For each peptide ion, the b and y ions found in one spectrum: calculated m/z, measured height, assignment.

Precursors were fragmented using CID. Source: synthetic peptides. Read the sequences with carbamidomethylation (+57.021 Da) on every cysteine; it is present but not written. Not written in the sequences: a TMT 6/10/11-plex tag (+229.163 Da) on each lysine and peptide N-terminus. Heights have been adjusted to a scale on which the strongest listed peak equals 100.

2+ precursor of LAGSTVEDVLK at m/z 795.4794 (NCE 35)
'343.254' '23' <b1>
'376.276' '51' <y1>
'414.291' '18' <b2>
'416.753' '1' <y5++>
'471.313' '13' <b3>
'489.360' '24' <y2>
'558.345' '13' <b4>
'560.327' '2' <y8++>
'588.428' '81' <y3>
'624.356' '1' <y10++>
'659.393' '21' <b5>
'703.455' '29' <y4>
'758.461' '25' <b6>
'832.498' '23' <y5>
'887.504' '27' <b7>
'931.566' '20' <y6>
'1002.531' '100' <b8>
'1032.614' '18' <y7>
'1101.599' '31' <b9>
'1119.646' '12' <y8>
'1176.667' '33' <y9>
'1214.683' '30' <b10>
'1247.704' '42' <y10>

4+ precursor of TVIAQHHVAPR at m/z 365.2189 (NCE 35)
'175.119' '3' <y1>
'272.172' '7' <y2>
'290.172' '2' <y5++>
'305.835' '10' <y8+++>
'331.218' '5' <b1>
'339.533' '2' <b7+++>
'343.209' '24' <y3>
'358.701' '15' <y6++>
'376.553' '1' <y10+++>
'396.235' '3' <b9+++>
'422.730' '4' <y7++>
'430.286' '50' <b2>
'442.277' '3' <y4>
'458.249' '100' <y8++>
'508.796' '5' <b7++>
'514.791' '15' <y9++>
'543.370' '8' <b3>
'558.330' '2' <b8++>
'579.336' '2' <y5>
'614.407' '1' <b4>

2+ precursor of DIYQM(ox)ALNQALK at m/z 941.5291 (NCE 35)
'345.197' '64' <b1>
'376.276' '86' <y1>
'458.281' '55' <b2>
'489.360' '50' <y2>
'560.397' '52' <y3>
'567.331' '1' <y8++>
'621.345' '68' <b3>
'688.456' '35' <y4>
'712.892' '2' <y10++>
'749.403' '87' <b4>
'769.434' '3' <y11++>
'802.498' '100' <y5>
'896.439' '32' <b5>
'915.582' '60' <y6>
'967.476' '30' <b6>
'986.620' '80' <y7>
'1080.560' '43' <b7>
'1133.655' '30' <y8>
'1194.603' '25' <b8>
'1261.714' '25' <y9>
'1322.661' '29' <b9>
'1393.698' '28' <b10>
'1424.777' '37' <y10>
'1506.782' '48' <b11>
'1537.861' '19' <y11>